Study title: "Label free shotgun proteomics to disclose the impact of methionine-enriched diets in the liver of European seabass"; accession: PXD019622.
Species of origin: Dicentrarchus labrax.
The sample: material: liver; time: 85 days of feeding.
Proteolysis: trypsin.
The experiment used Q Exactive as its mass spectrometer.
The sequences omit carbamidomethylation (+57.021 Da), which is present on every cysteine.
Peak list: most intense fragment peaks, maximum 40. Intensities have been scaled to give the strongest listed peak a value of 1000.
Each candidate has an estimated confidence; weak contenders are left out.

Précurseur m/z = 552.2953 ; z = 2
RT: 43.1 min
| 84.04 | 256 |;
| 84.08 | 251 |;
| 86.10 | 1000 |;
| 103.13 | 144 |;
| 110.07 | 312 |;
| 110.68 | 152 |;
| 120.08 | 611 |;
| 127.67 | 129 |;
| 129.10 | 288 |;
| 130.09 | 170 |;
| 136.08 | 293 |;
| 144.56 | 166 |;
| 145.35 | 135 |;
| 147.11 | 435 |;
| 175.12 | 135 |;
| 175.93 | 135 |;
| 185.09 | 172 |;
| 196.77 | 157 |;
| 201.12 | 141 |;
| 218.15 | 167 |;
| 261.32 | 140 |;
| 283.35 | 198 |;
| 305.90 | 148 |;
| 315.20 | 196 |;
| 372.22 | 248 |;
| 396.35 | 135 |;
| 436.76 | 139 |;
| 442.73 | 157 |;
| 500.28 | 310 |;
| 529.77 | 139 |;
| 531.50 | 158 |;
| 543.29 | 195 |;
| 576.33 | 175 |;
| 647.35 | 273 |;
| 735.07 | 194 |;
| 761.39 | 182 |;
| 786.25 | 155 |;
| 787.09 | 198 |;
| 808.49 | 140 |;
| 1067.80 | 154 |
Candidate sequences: {"QTINFGAGPAK": "firm"}
PTMs: none
Formula: C49H78N14O15
Calculated monoisotopic mass: 1102.5771 Da
Matched intensity: 53%
Bond coverage: 7 of 10
Taxon: Dicentrarchus labrax
Fragment annotation: y(1) +K at 147.11 | y(2) +A at 218.15 | y(3) +P at 315.20 | y(4) +G at 372.22 | y(6) +GA at 500.28 | y(7) +F at 647.35 | y(8) +N at 761.39 | y(1)-H2O at 129.10 | y(1)-NH3 at 130.09 | y(2)-NH3 at 201.12 | p-H2O²⁺ at 543.29 | imm(Q-NH3) at 84.04 | imm(K-NH3) at 84.08 | imm(L/I) at 86.10 | imm(F) at 120.08